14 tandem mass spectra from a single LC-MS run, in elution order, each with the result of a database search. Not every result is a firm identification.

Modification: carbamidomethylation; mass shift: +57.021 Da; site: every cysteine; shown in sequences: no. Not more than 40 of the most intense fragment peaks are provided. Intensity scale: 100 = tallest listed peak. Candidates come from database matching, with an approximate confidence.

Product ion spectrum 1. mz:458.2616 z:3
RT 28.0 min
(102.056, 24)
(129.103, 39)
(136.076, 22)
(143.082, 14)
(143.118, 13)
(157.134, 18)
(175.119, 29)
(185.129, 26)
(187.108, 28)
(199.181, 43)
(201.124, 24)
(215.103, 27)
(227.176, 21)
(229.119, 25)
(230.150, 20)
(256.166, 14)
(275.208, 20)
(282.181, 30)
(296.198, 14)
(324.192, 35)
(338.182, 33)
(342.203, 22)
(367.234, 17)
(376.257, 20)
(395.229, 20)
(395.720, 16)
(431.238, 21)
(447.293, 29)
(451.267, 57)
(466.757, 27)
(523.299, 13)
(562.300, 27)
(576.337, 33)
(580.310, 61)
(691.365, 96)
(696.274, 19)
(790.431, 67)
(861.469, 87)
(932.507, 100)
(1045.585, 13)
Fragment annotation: y2 +KK 275.21, y3 +T 376.26, y4 +A 447.29, y5 +E 576.34, y6 +D 691.37, y7 +V 790.43, y7²⁺ 395.72, y8 +A 861.47, y8²⁺ 431.24, y9 +A 932.51, y9²⁺ 466.76, y10 +L 1045.59, y10²⁺ 523.30, b2 +VS(fo) 215.10, y1-H2O 129.10, a2 187.11, int. AA 143.08, int. LA-CO 157.13, int. LA 185.13, int. LL-CO 199.18, int. S(fo)L-CO 201.12, int. LL 227.18, int. S(fo)L 229.12, int. TK 230.15, int. LAA 256.17, int. S(fo)LL-H2O 324.19, int. S(fo)LL 342.20, E immonium 102.06
Possible sequences:
#1 VS(fo)LLAAVDEATKK, uncertain
#2 (fo)-VSLLAAVDEATKK, outside chance
These differ only in where the modification sits.
From protein: Apolipoprotein A-I (APOA1, A0A452S0P0) | Protein positions: 250-262 | Neutral mass: 1371.763 Da

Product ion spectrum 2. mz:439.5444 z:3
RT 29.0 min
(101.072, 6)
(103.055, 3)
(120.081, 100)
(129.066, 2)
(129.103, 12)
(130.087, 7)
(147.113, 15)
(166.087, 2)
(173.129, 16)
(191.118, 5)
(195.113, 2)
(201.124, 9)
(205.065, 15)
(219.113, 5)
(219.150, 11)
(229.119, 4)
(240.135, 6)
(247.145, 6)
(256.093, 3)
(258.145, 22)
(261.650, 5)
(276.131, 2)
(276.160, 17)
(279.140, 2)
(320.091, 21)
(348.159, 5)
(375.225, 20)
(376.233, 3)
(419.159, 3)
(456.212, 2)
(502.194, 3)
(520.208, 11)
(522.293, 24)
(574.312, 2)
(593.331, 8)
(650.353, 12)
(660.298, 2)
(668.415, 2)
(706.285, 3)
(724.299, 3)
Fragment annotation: none made
Possible sequences: none found
Neutral mass: 1315.611 Da

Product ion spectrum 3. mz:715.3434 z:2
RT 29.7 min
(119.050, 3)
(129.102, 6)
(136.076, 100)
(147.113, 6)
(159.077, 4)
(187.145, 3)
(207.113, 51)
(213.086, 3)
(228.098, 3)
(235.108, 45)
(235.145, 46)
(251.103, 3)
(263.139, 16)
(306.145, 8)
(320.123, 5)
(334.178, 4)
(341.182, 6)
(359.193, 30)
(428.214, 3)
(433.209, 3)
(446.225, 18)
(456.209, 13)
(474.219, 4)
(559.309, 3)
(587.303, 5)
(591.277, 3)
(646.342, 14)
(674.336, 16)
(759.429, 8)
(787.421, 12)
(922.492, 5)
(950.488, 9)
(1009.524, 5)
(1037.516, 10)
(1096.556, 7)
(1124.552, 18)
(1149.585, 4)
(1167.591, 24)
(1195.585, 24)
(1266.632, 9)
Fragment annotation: y1 +K 147.11, y3 +PD 359.19, y4 +S 446.23, y5 +L 559.31, y6 +S(fo) 674.34, y7 +L 787.42, y8 +Y 950.49, y9 +S 1037.52, y10 +S 1124.55, y11 +A 1195.59, y12 +A 1266.63, b2 +YA 235.11, b3 +A 306.15, y1-H2O 129.10, y3-H2O 341.18, y4-H2O 428.21, a2 207.11, int. AS 159.08, int. PD 213.09, int. SY 251.10, Y immonium 136.08
Possible sequences:
#1 YAASSYLS(fo)LSPDK, uncertain
#2 YAASS(fo)YLSLSPDK, outside chance
#3 YAAS(fo)SYLSLSPDK, outside chance
#4 YAASSYLSLS(fo)PDK, outside chance
These differ only in where the modification sits.
Neutral mass: 1428.672 Da

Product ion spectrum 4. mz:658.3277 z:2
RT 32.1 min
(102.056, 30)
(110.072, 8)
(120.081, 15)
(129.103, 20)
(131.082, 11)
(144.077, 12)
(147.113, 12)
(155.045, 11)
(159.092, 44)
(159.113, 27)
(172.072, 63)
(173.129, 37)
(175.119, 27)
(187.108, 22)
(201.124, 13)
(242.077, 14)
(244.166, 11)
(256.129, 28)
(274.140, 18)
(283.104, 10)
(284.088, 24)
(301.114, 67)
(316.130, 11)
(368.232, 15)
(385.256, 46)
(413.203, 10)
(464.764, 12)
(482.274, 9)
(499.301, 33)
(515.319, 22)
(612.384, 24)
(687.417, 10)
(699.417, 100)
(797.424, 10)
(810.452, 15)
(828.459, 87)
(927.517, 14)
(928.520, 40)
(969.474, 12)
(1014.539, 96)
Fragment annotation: y1 +R 175.12, y3 +PL 385.26, y4 +N 499.30, y5 +L 612.38, y6 +S 699.42, y7 +E 828.46, y8 +W 1014.54, b2 +NG 172.07, b3 +E 301.11, y3-NH3 368.23, y4-NH3 482.27, y7-H2O 810.45, b2-NH3 155.05, b3-H2O 283.10, b3-NH3 284.09, a2 144.08, int. SL-CO 173.13, int. SL 201.12, int. EW 316.13, E immonium 102.06, W immonium 159.09
Possible sequences:
#1 NGEWESLNPLR with an M+1 precursor, secure
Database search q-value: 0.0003 | Neutral mass: 1314.641 Da (M+1 peak)

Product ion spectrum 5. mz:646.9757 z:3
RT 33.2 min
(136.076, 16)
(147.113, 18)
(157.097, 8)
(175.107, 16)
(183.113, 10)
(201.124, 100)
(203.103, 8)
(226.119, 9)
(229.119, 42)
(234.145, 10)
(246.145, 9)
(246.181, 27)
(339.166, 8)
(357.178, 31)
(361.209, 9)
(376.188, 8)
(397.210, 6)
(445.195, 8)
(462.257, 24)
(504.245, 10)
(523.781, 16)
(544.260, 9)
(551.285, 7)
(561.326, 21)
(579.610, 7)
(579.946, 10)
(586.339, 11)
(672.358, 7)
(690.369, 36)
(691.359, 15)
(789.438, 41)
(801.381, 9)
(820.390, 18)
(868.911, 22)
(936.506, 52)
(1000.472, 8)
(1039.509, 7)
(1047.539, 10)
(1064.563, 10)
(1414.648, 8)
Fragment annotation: y1 +K 147.11, y2 +S 234.15, y12 1414.65, y14²⁺ +PQ 820.39, y15²⁺ +P 868.91, y15³⁺ 579.61, b2 +TT 203.10, b4 +PP 397.21, a2 175.11, Y immonium 136.08, y15³⁺ M+1 579.95
Possible sequences:
#1 TTPPQLDADGTYFLYSK and a sodium ion in place of a proton (+21.982 Da), position not fixed by the fragments, uncertain
Neutral mass: 1937.905 Da

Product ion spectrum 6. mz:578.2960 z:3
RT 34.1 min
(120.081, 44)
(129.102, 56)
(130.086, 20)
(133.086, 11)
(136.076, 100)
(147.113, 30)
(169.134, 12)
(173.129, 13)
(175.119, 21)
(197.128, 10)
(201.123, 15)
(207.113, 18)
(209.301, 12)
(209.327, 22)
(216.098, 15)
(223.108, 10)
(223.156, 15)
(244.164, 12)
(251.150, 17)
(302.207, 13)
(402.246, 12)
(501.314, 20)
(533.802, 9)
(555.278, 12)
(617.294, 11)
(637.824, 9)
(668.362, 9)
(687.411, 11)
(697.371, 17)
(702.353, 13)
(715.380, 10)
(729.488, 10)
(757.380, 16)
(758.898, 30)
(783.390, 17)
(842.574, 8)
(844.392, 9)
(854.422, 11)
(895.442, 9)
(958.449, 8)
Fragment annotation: y1 +K 147.11, y5 555.28, y6 +L 668.36, y7 +D 783.39, y8 +A 854.42, b2 +HI 251.15, b6 715.38, y1-H2O 129.10, y1-NH3 130.09, b6-H2O 697.37, a2 223.16, Y immonium 136.08
Possible sequences:
#1 HIYTISYADLSASYK with an M+1 precursor, secure
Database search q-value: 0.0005 | Neutral mass: 1731.866 Da (M+1 peak)

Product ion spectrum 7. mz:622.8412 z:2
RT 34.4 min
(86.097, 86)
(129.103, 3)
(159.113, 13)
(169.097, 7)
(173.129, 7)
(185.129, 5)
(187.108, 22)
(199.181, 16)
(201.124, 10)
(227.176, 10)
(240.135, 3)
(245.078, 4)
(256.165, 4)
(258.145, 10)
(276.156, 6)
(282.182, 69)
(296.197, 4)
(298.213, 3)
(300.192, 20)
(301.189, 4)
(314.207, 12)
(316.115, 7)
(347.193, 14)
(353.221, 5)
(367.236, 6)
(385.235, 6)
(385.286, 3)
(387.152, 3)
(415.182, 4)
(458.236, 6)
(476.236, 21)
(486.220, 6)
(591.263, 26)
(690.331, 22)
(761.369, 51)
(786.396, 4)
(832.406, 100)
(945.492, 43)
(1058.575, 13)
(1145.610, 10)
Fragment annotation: y2 +T(fo)K 276.16, y3 +A 347.19, y4 +E 476.24, y5 +D 591.26, y6 +V 690.33, y7 +A 761.37, y8 +A 832.41, y9 +L 945.49, y10 +L 1058.58, y11 +S 1145.61, b2 +VS 187.11, b3 +L 300.19, y1-H2O 129.10, y2-H2O 258.15, b2-H2O 169.10, b3-H2O 282.18, a2 159.11, int. SL-CO 173.13, int. LA 185.13, int. LL-CO 199.18, int. SL 201.12, int. LL 227.18, int. DE 245.08, int. LAA 256.17, int. SLL-H2O 296.20, int. LLA 298.21, int. SLL 314.21, int. DEA 316.12, int. AVDE 415.18, L/I immonium 86.10
Possible sequences:
#1 VSLLAAVDEAT(fo)K, probable
Precursor error: +1.5 ppm | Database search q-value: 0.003 | From protein: Apolipoprotein A-I (APOA1, A0A452S0P0) | Protein positions: 250-261 | Neutral mass: 1243.668 Da

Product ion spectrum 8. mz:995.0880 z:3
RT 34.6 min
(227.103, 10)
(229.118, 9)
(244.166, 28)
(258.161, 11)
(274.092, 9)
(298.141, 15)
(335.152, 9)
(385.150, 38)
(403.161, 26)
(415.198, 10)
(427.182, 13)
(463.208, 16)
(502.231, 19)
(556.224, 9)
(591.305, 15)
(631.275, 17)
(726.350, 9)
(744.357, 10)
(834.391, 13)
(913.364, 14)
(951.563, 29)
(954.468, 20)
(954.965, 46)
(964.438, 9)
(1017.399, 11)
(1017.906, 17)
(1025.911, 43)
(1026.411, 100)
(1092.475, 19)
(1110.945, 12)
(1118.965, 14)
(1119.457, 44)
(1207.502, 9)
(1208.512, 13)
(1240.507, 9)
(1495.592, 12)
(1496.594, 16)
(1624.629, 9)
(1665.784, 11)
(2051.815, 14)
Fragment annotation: y2 +CR 335.15, y3 +Q 463.21, y4 +K 591.31, y6 +NE 834.39, y8 +EE 1092.48, y9 +D 1207.50, y11 +CQ 1495.59, y12 +E 1624.63, y16²⁺ 1025.91, b3 +DTW 403.16, b4 +V 502.23, b5 +E 631.28, b6 +L 744.36, y16-NH3²⁺ 1017.40, b3-H2O 385.15, b6-H2O 726.35, int. PEA 298.14, int. WVE 415.20, int. PEAE 427.18, int. PEAEE 556.22, y16-NH3²⁺ M+1 1017.91, y16²⁺ M+1 1026.41, y9 M+1 1208.51, y11 M+1 1496.59
Possible sequences:
#1 DTWVELWPEAEECQDEENEKQCR with an M+3 precursor, probable
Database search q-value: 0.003 | Neutral mass: 2982.242 Da (M+3 peak)

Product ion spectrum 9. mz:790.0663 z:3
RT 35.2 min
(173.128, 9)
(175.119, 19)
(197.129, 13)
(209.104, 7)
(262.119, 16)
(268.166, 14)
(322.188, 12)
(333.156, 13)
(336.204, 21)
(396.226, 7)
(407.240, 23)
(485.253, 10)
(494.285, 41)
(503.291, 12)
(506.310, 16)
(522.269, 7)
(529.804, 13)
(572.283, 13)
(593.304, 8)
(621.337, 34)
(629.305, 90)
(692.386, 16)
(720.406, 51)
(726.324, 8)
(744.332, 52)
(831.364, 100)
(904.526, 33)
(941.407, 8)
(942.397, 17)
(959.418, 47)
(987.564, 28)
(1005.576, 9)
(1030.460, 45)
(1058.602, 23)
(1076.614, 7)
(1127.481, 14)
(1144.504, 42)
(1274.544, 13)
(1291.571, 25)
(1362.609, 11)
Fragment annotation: y1 +R 175.12, y2 +F 322.19, y3 +Y 485.25, y4 +S 572.28, y5 +G 629.31, y6 +N(deam) 744.33, y7 +S 831.36, y8 +Q 959.42, y9 +A 1030.46, y10 +N 1144.50, y11 +F 1291.57, y12 +A 1362.61, b3 +VVH 336.20, b4 +A 407.24, b5 +V 506.31, b6 +D 621.34, b7 +V 720.41, b8²⁺ +A 396.23, b9 +L 904.53, b10 +T 1005.58, b10²⁺ 503.29, b11 +A 1076.61, y6-H2O 726.32, y8-H2O 941.41, y8-NH3 942.40, y10-NH3 1127.48, y11-NH3 1274.54, b10-H2O 987.56, b10-H2O²⁺ 494.29, b11-H2O 1058.60, b11-H2O²⁺ 529.80, int. HA 209.10, int. FN 262.12, int. AFN 333.16
Possible sequences:
#1 VVHAVDVALTAFNAQSN(deam)GSYFR with an M+1 precursor, probable
Neutral mass: 2367.177 Da (M+1 peak)

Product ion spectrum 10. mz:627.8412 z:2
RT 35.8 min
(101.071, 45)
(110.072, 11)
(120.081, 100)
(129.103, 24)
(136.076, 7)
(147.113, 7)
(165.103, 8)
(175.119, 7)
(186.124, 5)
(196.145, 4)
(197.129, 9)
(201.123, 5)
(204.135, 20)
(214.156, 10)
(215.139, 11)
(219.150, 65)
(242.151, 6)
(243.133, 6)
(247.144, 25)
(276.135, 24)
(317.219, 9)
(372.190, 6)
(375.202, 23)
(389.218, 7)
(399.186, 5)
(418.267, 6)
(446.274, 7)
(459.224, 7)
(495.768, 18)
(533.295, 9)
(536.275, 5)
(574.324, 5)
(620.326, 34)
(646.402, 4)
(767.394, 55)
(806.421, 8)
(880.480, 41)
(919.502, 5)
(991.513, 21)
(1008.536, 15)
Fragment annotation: y1 +K 147.11, y2 +G 204.14, y3 +L 317.22, y4 +T 418.27, y5 +S(fo) 533.30, y6 +S 620.33, y7 +F 767.39, y8 +L 880.48, y9 +Q 1008.54, b2 +VF 247.14, b3 +Q 375.20, y1-H2O 129.10, y2-H2O 186.12, y9-NH3 991.51, y9-H2O²⁺ 495.77, a2 219.15, int. TL-H2O 197.13, int. QL-CO 214.16, int. TL 215.14, int. QL 242.15, int. FQ 276.14, int. FQL 389.22, Q immonium 101.07, F immonium 120.08
Possible sequences:
#1 VFQLFSS(fo)TLGK, favoured
Neutral mass: 1253.668 Da

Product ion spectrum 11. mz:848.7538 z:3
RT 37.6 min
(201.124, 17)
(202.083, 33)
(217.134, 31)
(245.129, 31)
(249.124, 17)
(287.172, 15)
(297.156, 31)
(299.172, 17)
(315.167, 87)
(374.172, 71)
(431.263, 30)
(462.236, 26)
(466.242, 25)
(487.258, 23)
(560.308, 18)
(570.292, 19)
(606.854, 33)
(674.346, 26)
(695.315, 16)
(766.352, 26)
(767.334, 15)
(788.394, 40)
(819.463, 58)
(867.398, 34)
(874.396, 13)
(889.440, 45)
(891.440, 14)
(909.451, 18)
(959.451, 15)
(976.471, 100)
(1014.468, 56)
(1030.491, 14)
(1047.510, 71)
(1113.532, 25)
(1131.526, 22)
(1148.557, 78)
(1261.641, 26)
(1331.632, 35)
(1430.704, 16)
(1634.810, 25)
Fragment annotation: y4 431.26, y5 +E 560.31, y6 +N 674.35, y7 +N 788.39, y8 +T 889.44, y9 +S 976.47, y10 +A 1047.51, y11 +T 1148.56, y12 +I 1261.64, y15 +PFE 1634.81, b2 +NS 202.08, b3 +L 315.17, b4 +F 462.24, b8 909.45, y9-NH3 959.45, y10-NH3 1030.49, y11-NH3 1131.53, b3-H2O 297.16, b8-H2O 891.44, a3 287.17, int. SL 201.12, int. PF-CO 217.13, int. PF 245.13, int. FT 249.12, int. PFE 374.17, int. PFEI 487.26
Possible sequences:
#1 NSLFFTAQPFEITASTNNEGNLK with an M+1 precursor, secure
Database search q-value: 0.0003 | Neutral mass: 2543.240 Da (M+1 peak)

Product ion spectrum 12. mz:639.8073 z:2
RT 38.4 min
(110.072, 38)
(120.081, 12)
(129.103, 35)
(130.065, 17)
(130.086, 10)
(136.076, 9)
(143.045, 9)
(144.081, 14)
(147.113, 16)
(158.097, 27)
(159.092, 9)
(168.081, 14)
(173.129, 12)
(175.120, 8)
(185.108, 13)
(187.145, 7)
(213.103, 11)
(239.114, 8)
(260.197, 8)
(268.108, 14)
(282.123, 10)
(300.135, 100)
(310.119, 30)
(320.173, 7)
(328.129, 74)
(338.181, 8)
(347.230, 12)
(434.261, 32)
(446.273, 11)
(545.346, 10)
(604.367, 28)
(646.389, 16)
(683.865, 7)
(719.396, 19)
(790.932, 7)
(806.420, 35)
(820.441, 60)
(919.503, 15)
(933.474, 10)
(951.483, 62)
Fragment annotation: y1 +K 147.11, y2 +L 260.20, y3 +S 347.23, y4 +S 434.26, y6 +GI 604.37, y7 +D 719.40, y8 +T 820.44, y9 +M 951.48, b2 +(+26)-DW 328.13, y1-H2O 129.10, y1-NH3 130.09, y9-H2O 933.47, b2-H2O 310.12, a2 300.14, W immonium 159.09
Possible sequences:
#1 (+26)-DWMTDGISSLK, favoured
Neutral mass: 1277.600 Da

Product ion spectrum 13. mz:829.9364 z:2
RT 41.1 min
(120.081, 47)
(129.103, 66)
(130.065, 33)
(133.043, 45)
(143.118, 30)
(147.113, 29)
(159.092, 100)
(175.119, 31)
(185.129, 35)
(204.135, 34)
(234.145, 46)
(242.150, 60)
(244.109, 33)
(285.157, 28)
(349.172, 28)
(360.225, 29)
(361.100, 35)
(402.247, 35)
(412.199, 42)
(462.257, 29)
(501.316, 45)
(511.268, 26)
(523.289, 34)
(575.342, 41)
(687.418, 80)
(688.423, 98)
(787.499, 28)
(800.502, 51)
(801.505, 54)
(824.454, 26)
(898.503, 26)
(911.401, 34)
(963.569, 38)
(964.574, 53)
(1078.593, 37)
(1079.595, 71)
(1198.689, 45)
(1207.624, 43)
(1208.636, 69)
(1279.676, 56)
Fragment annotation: y1 +K 147.11, y2 +S 234.15, y3 +D 349.17, y4 +L 462.26, y5 +L 575.34, y6 +I 688.42, y7 +V 787.50, y10 +PWQ 1198.69, b2 +WG 244.11, y1-H2O 129.10, int. PWQ 412.20, int. PWQV 511.27, W immonium 159.09
Possible sequences:
#1 WGESPWQVILLDSK with an M+1 precursor, secure
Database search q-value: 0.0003 | Neutral mass: 1657.858 Da (M+1 peak)

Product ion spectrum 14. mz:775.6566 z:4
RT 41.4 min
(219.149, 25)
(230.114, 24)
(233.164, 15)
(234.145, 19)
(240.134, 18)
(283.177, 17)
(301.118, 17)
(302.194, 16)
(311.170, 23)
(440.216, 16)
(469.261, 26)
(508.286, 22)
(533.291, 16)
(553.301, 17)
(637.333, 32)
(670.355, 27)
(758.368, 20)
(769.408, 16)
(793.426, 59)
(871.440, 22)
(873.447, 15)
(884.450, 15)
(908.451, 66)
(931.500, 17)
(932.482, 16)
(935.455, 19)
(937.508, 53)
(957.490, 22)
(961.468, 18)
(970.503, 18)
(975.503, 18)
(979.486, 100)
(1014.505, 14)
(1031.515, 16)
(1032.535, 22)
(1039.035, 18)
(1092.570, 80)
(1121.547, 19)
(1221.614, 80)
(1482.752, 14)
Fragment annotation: y5 533.29, y6 +H 670.36, y7 +V 769.41, y9 +PA 937.51, y9²⁺ 469.26, y14 1482.75, y19²⁺ 1014.51, b6 758.37, b7 +L 871.44, b8 +V 970.50, b17²⁺ 957.49, a2 233.16
Possible sequences:
#1 FLSHCLLVTLASHHPAEFTPAVHASLDK with an M+1 precursor, probable
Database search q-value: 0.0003 | Neutral mass: 3098.597 Da (M+1 peak)

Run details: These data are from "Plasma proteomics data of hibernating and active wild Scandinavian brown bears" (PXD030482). Species sampled: Ursus arctos arctos. Plasma proteomics of wild subadult Scandinavian brown bears sampled during hibernation (winter) and in the active state (summer). Paired winter and summer samples from the same bears allow identification of proteins linked to hibernation physiology. EDTA plasma denatured with deoxycholate, reduced, alkylated, 50K MWCO filtration, permeate trypsin digested, StageTip desalted; nanoLC (C18, 60 min gradient) Q Exactive HF, data-dependent top-20 HCD, positive mode. Sample conditions: material: blood plasma (EDTA); extract: 50K MWCO filter permeate. The digestion used trypsin. Run on Q Exactive HF, fragmented with HCD.